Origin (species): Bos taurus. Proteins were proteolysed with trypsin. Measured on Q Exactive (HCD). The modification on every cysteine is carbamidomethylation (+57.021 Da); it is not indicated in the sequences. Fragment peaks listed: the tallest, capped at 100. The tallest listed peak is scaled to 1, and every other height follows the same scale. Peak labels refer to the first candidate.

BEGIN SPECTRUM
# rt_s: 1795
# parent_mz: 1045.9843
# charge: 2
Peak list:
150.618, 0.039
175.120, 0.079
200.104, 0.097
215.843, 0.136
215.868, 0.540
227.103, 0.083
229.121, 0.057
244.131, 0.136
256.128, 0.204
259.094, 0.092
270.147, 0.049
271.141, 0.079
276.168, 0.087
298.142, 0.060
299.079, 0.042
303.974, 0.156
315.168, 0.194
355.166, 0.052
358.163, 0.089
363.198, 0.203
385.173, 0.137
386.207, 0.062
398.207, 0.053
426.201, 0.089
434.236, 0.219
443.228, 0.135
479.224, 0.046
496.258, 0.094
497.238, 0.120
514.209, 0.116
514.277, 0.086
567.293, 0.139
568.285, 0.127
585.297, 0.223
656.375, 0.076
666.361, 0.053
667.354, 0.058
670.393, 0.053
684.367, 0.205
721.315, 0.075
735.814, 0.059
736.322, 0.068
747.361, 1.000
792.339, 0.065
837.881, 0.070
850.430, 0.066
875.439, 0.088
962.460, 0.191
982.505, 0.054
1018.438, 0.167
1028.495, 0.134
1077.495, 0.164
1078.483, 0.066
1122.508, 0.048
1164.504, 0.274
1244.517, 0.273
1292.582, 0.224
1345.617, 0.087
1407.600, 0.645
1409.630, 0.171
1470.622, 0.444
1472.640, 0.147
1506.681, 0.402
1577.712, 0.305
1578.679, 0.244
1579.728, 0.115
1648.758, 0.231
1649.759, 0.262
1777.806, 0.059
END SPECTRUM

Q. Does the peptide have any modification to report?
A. Negative.

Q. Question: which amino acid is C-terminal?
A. R (arginine).

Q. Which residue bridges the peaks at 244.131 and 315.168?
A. The difference is 71.037, which corresponds to alanine (A), residue mass 71.037.

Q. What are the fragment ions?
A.
  175.120 y(1)
  200.104 int. AQ
  244.131 b(3)
  271.141 int. AQA
  276.168 y(2)
  315.168 b(4)
  363.198 y(3)
  385.173 int. PSEA
  426.201 b(5)-NH3
  434.236 y(4)
  443.228 b(5)
  496.258 b(6)-H2O
  497.238 b(6)-NH3
  567.293 b(7)-H2O
  568.285 b(7)-NH3
  585.297 b(7)
  656.375 a(8)
  666.361 b(8)-H2O
  667.354 b(8)-NH3
  684.367 b(8)
  747.361 y(7)
  875.439 y(8)
  962.460 y(9)
  1077.495 y(10)
  1164.504 y(11)
  1292.582 y(12)
  1407.600 y(13)
  1506.681 y(14)
  1577.712 y(15)
  1648.758 y(16)
  1649.759 y(16) M+1

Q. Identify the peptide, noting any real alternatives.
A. SGVAQAAVDQSDSQPSEASTR
ID confidence: almost certain, 99%